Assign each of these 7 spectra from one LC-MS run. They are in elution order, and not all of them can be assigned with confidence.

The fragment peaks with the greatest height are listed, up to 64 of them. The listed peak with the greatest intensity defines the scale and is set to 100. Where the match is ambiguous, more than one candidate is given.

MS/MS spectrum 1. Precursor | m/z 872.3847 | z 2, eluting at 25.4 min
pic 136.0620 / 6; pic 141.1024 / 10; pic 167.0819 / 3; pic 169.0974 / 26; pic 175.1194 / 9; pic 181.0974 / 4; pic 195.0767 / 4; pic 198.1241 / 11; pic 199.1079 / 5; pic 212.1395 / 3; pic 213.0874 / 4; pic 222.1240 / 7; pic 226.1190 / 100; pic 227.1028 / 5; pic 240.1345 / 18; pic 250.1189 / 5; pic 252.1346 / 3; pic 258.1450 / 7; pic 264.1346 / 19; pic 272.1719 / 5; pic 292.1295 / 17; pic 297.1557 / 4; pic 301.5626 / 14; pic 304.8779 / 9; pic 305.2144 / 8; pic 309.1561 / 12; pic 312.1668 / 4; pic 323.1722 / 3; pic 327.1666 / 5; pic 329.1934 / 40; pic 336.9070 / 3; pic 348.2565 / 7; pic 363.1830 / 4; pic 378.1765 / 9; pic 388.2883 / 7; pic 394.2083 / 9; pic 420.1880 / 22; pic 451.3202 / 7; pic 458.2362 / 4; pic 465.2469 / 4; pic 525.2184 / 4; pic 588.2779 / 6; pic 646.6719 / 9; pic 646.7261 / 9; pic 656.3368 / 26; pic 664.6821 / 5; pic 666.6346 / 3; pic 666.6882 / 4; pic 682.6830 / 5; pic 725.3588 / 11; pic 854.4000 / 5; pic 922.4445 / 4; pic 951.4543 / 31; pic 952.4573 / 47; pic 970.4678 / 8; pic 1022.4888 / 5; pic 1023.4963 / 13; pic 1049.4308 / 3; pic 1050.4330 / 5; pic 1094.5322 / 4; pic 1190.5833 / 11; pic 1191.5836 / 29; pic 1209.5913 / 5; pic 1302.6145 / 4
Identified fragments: 175.1194 y1 +R | 272.1719 y2 +P | 329.1934 y3 +G | 458.2362 y4 +E | 656.3368 y6 +PT | 1049.4308 y9 +PES(ph) | 525.2184 y9 2+ | 312.1668 y3-NH3 | 725.3588 y7-H3PO4 | 854.4000 y8-H3PO4 | 951.4543 y9-H3PO4 | 1022.4888 y10-H3PO4 | 1190.5833 y12-H3PO4 | 213.0874 b2-H2O | 240.1345 PAA internal | 297.1557 QPA internal | 309.1561 TPQ-H2O internal | 323.1722 PQP internal | 327.1666 TPQ internal | 394.2083 PQPA internal | 465.2469 PQPAA internal
Shortlist:
- (ac)-STPQPAAPES(ph)PTEGPR: near certain, 99%
Modified residues: acetylation on the N-terminus and phosphorylation on S10; Error: +2.1 ppm

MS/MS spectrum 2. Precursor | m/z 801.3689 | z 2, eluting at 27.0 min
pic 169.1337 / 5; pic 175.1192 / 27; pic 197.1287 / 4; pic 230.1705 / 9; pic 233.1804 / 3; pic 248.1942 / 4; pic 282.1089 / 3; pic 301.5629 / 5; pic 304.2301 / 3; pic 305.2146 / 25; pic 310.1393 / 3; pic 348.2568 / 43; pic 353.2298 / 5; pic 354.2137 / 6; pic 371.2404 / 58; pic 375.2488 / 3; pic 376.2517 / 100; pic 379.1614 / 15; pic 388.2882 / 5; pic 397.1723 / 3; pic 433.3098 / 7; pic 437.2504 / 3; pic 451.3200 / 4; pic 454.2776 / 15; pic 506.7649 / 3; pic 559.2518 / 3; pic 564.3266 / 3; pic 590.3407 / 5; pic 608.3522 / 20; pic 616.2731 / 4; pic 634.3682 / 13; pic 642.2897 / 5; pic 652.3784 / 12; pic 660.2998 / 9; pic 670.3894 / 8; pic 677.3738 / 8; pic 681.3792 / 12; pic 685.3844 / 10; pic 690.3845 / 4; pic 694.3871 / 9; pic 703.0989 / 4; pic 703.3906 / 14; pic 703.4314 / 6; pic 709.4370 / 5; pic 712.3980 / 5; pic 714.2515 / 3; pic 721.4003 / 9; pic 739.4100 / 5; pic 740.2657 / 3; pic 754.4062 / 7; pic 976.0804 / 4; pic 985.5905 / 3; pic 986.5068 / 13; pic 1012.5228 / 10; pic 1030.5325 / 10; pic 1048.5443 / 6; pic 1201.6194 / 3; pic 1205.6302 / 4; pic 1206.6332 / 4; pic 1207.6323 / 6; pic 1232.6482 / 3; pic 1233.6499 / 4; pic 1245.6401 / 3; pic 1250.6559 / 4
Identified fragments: 175.1192 y1 +R | 371.2404 y3 +PV | 376.2517 b1 +(tmtpro)-A | 685.3844 b4 +PPD | 353.2298 y3-H2O | 354.2137 y3-NH3 | 454.2776 y4-H3PO4 | 652.3784 y6-H3PO4 | 754.4062 b5-H3PO4 | 348.2568 a1 | 169.1337 PV-CO internal | 197.1287 PV internal | 310.1393 PPD internal | 305.2146 cleaved tag
Shortlist:
- (tmtpro)-APPDS(ph)PTT(ph)PVR: near certain, 98%
Modified residues: a TMTpro tag on the N-terminus, phosphorylation on S5 and phosphorylation on T8; Error: +0.5 ppm

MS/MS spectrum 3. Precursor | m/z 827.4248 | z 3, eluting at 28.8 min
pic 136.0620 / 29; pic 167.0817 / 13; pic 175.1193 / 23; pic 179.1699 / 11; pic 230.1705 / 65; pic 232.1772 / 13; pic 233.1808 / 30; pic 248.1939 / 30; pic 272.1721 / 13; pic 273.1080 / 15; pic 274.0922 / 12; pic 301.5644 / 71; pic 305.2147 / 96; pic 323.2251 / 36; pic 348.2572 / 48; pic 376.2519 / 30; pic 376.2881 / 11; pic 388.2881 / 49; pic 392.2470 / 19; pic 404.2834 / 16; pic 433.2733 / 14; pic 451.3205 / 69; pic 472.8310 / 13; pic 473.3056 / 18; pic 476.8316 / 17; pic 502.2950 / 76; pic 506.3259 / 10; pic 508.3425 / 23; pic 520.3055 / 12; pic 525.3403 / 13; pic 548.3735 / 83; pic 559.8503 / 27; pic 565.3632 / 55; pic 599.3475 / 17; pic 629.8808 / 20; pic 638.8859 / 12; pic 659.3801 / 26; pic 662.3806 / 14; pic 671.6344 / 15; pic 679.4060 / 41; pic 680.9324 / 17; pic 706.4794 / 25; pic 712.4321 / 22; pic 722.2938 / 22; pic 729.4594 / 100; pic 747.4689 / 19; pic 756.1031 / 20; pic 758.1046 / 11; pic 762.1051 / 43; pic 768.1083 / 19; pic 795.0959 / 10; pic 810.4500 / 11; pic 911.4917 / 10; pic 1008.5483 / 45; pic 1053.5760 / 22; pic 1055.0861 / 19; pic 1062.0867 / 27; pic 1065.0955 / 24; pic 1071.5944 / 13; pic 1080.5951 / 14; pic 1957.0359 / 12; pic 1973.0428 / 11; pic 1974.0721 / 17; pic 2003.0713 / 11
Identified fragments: 451.3205 y1 +K(tmtpro) | 508.3425 y2 +G | 565.3632 y3 +G | 679.4060 y4 +N | 810.4500 y5 +M | 911.4917 y6 +T | 1008.5483 y7 +P | 392.2470 b1 +(tmtpro)-S | 662.3806 y4-NH3 | 525.3403 b4-H3PO4 2+ | 305.2147 cleaved tag
Shortlist:
- (tmtpro)-SRK(tmtpro)S(ph)SGT(ph)PTMNGGK(tmtpro): likely, 65%
- (tmtpro)-SRK(tmtpro)S(ph)S(ph)GTPTMNGGK(tmtpro): long shot, 25%
- (tmtpro)-S(ph)RK(tmtpro)SSGT(ph)PTMNGGK(tmtpro): long shot, 5%
These differ only in where the modification sits.

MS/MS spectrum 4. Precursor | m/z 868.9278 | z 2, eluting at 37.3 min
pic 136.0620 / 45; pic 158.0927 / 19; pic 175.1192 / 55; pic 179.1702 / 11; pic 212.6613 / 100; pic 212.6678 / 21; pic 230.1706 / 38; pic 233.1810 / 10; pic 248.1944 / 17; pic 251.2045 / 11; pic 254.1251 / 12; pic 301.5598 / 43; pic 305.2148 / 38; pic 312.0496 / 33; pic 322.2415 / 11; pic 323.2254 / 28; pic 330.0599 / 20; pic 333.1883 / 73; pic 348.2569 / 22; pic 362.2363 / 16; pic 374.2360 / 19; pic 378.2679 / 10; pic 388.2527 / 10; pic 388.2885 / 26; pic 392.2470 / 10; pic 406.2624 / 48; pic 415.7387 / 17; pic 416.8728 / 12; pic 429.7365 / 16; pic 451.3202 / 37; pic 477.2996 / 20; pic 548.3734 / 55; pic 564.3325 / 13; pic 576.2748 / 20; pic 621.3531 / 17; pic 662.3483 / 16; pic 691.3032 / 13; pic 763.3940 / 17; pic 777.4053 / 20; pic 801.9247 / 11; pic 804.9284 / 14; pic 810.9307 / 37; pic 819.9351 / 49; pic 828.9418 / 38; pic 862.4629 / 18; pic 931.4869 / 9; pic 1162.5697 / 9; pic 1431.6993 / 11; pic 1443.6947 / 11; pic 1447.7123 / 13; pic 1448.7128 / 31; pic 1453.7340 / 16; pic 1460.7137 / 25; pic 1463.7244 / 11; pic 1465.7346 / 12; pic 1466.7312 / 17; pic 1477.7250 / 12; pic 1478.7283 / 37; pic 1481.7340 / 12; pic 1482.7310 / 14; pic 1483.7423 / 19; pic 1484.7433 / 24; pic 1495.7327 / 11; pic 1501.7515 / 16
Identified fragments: 175.1192 y1 +R | 333.1883 y3 +GT | 662.3483 y6 +SLE | 763.3940 y7 +T | 862.4629 y8 +V | 406.2624 b1 +(tmtpro)-T | 477.2996 b2 +A | 564.3325 b3 +S | 621.3531 b4 +G | 158.0927 y1-NH3 | 931.4869 y9-H3PO4 | 1162.5697 y12-H3PO4 | 777.4053 b6-H3PO4 | 378.2679 a1 | 819.9351 p-H3PO4 2+ | 305.2148 cleaved tag
Shortlist:
- (tmtpro)-TASGSS(ph)VTSLEGTR: likely, 80%
- (tmtpro)-TASGS(ph)SVTSLEGTR: long shot, 20%
These differ only in where the modification sits.

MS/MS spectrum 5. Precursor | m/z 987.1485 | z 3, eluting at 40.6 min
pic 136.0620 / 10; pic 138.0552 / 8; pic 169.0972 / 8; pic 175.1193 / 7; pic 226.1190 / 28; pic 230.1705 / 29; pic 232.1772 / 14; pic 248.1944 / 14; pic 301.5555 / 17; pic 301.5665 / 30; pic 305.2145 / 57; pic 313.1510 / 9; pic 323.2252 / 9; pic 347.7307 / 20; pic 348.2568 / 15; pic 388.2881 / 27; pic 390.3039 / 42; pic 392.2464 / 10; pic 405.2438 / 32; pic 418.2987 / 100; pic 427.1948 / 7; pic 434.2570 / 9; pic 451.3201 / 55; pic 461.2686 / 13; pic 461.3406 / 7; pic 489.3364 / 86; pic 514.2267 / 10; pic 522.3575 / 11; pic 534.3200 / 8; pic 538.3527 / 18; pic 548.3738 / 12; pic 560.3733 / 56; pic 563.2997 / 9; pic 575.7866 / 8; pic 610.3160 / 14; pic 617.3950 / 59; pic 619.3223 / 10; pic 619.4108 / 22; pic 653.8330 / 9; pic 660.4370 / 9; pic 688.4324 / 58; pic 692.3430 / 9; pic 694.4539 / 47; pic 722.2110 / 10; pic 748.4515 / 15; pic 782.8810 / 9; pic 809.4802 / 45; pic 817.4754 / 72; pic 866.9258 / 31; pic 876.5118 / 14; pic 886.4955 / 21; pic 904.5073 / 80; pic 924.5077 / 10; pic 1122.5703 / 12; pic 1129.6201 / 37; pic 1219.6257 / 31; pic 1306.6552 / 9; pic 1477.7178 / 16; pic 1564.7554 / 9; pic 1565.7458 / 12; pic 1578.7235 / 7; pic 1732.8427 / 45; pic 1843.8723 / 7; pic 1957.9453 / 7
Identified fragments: 451.3201 y1 +K(tmtpro) | 538.3527 y2 +S | 694.4539 y3 +R | 347.7307 y3 2+ | 809.4802 y4 +D | 405.2438 y4 2+ | 924.5077 y5 +D | 418.2987 b1 +(tmtpro)-L | 489.3364 b2 +A | 560.3733 b3 +A | 617.3950 b4 +G | 688.4324 b5 +A | 817.4754 b6 +E | 904.5073 b7 +S | 1129.6201 b9 +PQ | 1122.5703 y7-H3PO4 | 1219.6257 y8-H3PO4 | 610.3160 y8-H3PO4 2+ | 1306.6552 y9-H3PO4 | 653.8330 y9-H3PO4 2+ | 1477.7178 y11-H3PO4 | 1564.7554 y12-H3PO4 | 782.8810 y12-H3PO4 2+ | 1732.8427 y14-H3PO4 | 866.9258 y14-H3PO4 2+ | 1957.9453 y16-H3PO4 | 886.4955 b7-H2O | 390.3039 a1 | 461.3406 a2 | 660.4370 a5 | 876.5118 a7 | 169.0972 PA internal | 226.1190 PQ internal | 313.1510 SPQ internal | 427.1948 PASGN internal | 514.2267 PASGNS internal | 305.2145 cleaved tag | 1565.7458 y12-H3PO4 isotope
Shortlist:
- (tmtpro)-LAAGAESPQPASGNSPS(ph)EDDRSK(tmtpro): very likely, 95%
Modified residues: a TMTpro tag on the N-terminus, phosphorylation on S17 and a TMTpro tag on K23; Error: +0.7 ppm

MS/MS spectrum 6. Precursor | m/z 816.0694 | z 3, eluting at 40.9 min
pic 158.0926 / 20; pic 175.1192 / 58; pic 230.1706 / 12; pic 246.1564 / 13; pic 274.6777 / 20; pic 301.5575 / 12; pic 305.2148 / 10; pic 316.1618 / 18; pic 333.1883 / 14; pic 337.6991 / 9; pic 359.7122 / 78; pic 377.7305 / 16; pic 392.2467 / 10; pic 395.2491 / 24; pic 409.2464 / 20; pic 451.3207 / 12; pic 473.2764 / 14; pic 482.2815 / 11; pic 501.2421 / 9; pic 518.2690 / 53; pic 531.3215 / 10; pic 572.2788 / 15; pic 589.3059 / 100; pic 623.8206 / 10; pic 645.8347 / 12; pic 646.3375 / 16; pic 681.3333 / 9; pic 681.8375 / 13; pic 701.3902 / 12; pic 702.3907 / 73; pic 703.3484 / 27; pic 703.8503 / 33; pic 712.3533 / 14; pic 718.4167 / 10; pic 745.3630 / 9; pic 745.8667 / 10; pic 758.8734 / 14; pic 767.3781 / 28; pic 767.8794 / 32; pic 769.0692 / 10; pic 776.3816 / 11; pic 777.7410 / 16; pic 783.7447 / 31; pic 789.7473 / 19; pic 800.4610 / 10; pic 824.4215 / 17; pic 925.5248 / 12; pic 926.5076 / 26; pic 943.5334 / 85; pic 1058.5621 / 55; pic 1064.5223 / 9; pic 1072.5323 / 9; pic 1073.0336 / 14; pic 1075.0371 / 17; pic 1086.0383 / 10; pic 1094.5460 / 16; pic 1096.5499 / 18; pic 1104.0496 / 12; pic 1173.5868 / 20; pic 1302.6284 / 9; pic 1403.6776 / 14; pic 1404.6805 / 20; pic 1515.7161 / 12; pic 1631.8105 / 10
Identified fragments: 175.1192 y1 +R | 246.1564 y2 +A | 333.1883 y3 +S | 518.2690 y5 +GQ | 589.3059 y6 +A | 702.3907 y7 +I | 943.5334 y9 +QL | 1058.5621 y10 +D | 1173.5868 y11 +D | 1302.6284 y12 +E | 1403.6776 y13 +T | 392.2467 b1 +(tmtpro)-S | 274.6777 b2 2+ +R | 158.0926 y1-NH3 | 316.1618 y3-NH3 | 501.2421 y5-NH3 | 572.2788 y6-NH3 | 925.5248 y9-H2O | 926.5076 y9-NH3 | 531.3215 b2-NH3 | 718.4167 b4-H3PO4 | 359.7122 b4-H3PO4 2+ | 409.2464 b5-H3PO4 2+ | 473.2764 b6-H3PO4 2+ | 645.8347 b9-H3PO4 2+ | 703.3484 b10-H3PO4 2+ | 767.3781 b11-H3PO4 2+ | 305.2148 cleaved tag | 646.3375 b9-H3PO4 2+ isotope | 703.8503 b10-H3PO4 2+ isotope | 767.8794 b11-H3PO4 2+ isotope | 1404.6805 y13 isotope
Shortlist:
- (tmtpro)-SRTS(ph)VQTEDDQLIAGQSAR: very likely, 85%
- (tmtpro)-SRT(ph)SVQTEDDQLIAGQSAR: long shot, 10%
These differ only in where the modification sits.
Modified residues: a TMTpro tag on the N-terminus and phosphorylation on S4; Error: +1.7 ppm

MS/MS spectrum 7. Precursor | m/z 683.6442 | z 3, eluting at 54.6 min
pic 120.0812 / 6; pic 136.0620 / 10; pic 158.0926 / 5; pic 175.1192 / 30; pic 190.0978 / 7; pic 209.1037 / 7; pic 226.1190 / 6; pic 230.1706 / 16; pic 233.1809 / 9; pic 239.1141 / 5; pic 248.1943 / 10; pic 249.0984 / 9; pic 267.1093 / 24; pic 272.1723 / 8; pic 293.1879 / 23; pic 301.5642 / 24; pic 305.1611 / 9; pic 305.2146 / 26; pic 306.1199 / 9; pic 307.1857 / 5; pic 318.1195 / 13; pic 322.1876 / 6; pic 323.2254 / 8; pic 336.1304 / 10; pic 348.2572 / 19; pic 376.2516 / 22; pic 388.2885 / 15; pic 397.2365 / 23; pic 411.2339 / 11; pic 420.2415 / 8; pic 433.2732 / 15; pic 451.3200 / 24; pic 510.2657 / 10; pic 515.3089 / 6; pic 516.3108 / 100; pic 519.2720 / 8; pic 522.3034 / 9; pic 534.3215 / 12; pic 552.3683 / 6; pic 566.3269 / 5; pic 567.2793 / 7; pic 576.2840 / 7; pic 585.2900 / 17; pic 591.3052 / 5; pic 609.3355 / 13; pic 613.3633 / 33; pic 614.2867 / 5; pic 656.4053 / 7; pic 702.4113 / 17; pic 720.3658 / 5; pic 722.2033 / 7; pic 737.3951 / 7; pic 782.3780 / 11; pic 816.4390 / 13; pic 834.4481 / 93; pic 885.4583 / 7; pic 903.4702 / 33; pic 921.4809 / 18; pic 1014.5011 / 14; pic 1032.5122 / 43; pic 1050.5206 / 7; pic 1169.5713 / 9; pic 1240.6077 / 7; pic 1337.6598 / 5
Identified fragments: 175.1192 y1 +R | 322.1876 y2 +F | 522.3034 y4 +SI | 609.3355 y5 +S | 737.3951 y6 +Q | 834.4481 y7 +P | 376.2516 b1 +(tmtpro)-A | 433.2732 b2 +G | 614.2867 b3 +T(ph) | 782.3780 b5 +PA | 158.0926 y1-NH3 | 305.1611 y2-NH3 | 720.3658 y6-NH3 | 816.4390 y7-H2O | 903.4702 y8-H3PO4 | 1032.5122 y9-H3PO4 | 1169.5713 y10-H3PO4 | 585.2900 y10-H3PO4 2+ | 1240.6077 y11-H3PO4 | 1337.6598 y12-H3PO4 | 516.3108 b3-H3PO4 | 613.3633 b4-H3PO4 | 411.2339 b6-H3PO4 2+ | 348.2572 a1 | 209.1037 AH internal | 226.1190 PQ internal | 239.1141 HE-CO internal | 249.0984 HE-H2O internal | 267.1093 HE internal | 120.0812 imm F | 305.2146 cleaved tag
Shortlist:
- (tmtpro)-AGT(ph)PAHES(ph)PQSSIFR: near certain, 99%
Modified residues: a TMTpro tag on the N-terminus, phosphorylation on T3 and phosphorylation on S8; Error: +0.9 ppm

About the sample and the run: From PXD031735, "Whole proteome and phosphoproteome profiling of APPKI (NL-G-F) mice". The sample comes from Mus musculus. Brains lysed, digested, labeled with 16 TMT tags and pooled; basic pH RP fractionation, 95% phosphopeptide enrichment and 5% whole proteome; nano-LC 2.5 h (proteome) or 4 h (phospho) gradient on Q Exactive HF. Sample conditions: material: brain. Enzyme: trypsin. Instrument: Q Exactive HF (fragmentation by HCD).